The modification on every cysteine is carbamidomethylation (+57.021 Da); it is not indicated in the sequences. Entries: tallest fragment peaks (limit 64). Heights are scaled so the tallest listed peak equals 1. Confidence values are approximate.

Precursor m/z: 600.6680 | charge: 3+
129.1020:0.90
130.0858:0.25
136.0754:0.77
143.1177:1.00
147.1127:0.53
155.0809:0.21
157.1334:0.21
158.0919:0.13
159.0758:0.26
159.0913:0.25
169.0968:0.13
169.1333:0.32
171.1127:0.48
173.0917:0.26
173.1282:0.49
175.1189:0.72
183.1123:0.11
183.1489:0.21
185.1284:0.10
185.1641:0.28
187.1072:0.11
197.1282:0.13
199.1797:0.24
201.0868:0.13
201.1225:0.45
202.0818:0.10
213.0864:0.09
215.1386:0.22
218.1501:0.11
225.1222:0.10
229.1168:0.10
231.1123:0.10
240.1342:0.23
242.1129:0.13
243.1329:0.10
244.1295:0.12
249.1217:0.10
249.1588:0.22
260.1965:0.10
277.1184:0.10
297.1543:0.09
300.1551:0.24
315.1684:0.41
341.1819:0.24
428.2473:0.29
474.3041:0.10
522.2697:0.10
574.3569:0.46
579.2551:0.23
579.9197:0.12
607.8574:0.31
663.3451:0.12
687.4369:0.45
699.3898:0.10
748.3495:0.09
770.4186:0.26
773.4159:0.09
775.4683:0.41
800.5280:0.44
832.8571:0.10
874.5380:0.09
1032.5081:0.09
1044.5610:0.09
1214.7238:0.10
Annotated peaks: 147.1127 (y1 +K) | 260.1965 (y2 +I) | 574.3569 (y5 +SNL) | 687.4369 (y6 +I) | 800.5280 (y7 +L) | 171.1127 (b2 +GI) | 300.1551 (b3 +E) | 129.1020 (y1-H2O) | 130.0858 (y1-NH3) | 143.1177 (a2) | 297.1543 (int(ISN-H2O)) | 315.1684 (int(ISN)) | 428.2473 (int(LISN))
ID: GIEFENGGPVLISNLIK
Reliability: probable, 90%
Theoretical neutral mass: 1798.9829 Da
Error: -0.4 ppm
Bond coverage: 7 of 16
Protein match: Glycerol-3-phosphate dehydrogenase [NAD(+)] (PANT1444_LOCUS14173, A0A7S0EXZ6)
Taxon: Phaeocystis antarctica

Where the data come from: The origin of the sample is Phaeocystis antarctica. The digestion used trypsin. Spectra were acquired on Q Exactive.